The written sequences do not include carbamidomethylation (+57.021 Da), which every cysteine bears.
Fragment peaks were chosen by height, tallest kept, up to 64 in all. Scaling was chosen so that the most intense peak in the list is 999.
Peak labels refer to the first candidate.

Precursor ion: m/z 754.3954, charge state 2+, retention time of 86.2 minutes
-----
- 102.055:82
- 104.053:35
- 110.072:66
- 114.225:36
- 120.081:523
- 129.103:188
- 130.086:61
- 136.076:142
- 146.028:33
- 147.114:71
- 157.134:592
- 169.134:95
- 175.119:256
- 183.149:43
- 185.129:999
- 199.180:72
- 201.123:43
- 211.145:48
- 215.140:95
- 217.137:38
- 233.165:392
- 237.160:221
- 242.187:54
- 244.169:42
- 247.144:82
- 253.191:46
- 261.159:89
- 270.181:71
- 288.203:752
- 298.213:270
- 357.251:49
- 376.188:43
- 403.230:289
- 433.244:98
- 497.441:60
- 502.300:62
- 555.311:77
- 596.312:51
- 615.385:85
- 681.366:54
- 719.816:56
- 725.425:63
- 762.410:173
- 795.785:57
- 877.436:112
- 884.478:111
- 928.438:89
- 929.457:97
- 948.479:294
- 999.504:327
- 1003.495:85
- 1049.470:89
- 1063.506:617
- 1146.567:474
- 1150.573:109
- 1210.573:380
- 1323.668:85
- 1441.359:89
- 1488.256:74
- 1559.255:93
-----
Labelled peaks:
ion	m/z
y(1)	175.12
y(2)	288.20
y(3)	403.23
y(4)	502.30
y(5)	615.39
y(6)	762.41
y(7)	877.44
y(8)	948.48
y(9)	1063.51
y(10)	1210.57
y(11)	1323.67
b(2)	185.13
b(3)	298.21
y(8)-CH4SO	884.48
a(2)	157.13
int LF-CO	233.17
int LF	261.16
int LFD	376.19
Imm-M	104.05
Imm-F	120.08
Match: AILFDADM[Oxidation]LVDLR (99%)
Elemental formula: C67H110N16O21S | Monoisotopic mass: 1506.7752 Da | Error: +0.7 ppm | Share of listed intensity explained: 62% | Bond coverage: 11 of 12 | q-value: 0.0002 | Source protein: AT05261p (CG31652, Q58CJ1) | Taxon: Drosophila melanogaster | Residues the ladder does not order: A1-I2

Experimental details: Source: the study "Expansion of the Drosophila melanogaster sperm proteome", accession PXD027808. This sample is of Drosophila melanogaster origin. Conditions of this sample: strain: w1118; material: sperm from seminal vesicles; time: 7 days old; medium: cornmeal medium. The sample was digested using trypsin. Mass spectrometer used: Q Exactive.